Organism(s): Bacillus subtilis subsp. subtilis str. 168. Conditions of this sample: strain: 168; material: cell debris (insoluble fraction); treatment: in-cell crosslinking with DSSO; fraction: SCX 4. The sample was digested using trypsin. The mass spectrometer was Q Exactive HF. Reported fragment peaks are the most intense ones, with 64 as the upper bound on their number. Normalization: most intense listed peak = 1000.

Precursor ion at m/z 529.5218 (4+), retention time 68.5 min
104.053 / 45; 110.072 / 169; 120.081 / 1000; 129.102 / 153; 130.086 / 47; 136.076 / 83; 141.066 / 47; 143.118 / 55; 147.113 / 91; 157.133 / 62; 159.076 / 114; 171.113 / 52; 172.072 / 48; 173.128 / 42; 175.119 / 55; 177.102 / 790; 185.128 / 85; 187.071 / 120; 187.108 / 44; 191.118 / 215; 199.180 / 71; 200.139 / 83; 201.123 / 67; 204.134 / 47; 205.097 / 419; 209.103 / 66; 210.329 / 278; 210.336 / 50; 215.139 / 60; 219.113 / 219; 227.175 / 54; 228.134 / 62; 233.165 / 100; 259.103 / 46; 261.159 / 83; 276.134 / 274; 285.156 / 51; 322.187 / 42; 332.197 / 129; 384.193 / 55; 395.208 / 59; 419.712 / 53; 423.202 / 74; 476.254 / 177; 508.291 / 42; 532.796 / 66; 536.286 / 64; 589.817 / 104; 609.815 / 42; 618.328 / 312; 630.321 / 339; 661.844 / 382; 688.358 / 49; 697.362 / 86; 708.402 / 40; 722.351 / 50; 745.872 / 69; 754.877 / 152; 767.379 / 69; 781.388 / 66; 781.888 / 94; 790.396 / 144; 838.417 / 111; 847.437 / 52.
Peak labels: immonium F (120.081), a2 (177.102), b2 (205.097), y13(2+) (661.844), y6 (630.321), y12(2+) (618.328), b3 (276.134), int. FA (219.113), int. FA-CO (191.118), y9(2+) (476.254), immonium H (110.072), y1-H2O (129.102), y15(2+) (754.877), y16(2+) (790.396), int. AFL (332.197), int. AD (187.071), int. AS (159.076), y8 (838.417), y11(2+) (589.817), int. FL-CO (233.165), y16-NH3(2+) (781.888), y1 (147.113), y14(2+) (697.362), int. LA (185.128), int. FL (261.159), int. NL-CO (200.139), b4 (423.202), int. LL-CO (199.180), y15-H2O(2+) (745.872), y7 (767.379), y10(2+) (532.796), int. AH (209.103), y16-H2O(2+) (781.388), b5 (536.286), int. NL (228.134), int. LA-CO (157.133), a4 (395.208), y7(2+) (384.193), int. LL (227.175), y8(2+) (419.712), int. GNL (285.156), b7 (722.351), y14-H2O(2+) (688.358), int. GN (172.072), int. AS-H2O (141.066), y2 (204.134), y1-NH3 (130.086), int. SGN (259.103), y2-NH3 (187.108), a5 (508.291), y12-NH3(2+) (609.815), int. LAH (322.187)
Leading candidate: GFAFLADASGNLLAHPSNQGK
P(correct): 99%
Modifications: none
Chemical formula: C94H143N27O29
Calculated monoisotopic mass: 2114.0545 Da
Error: +1.7 ppm
Explained intensity: 89%
Bonds covered: 16 of 20
From protein: Methyl-accepting chemotaxis protein McpC (mcpC, P54576)
Observed mass: 2114.058 Da
Stretches of unproven order: G1-F2, P16-Q19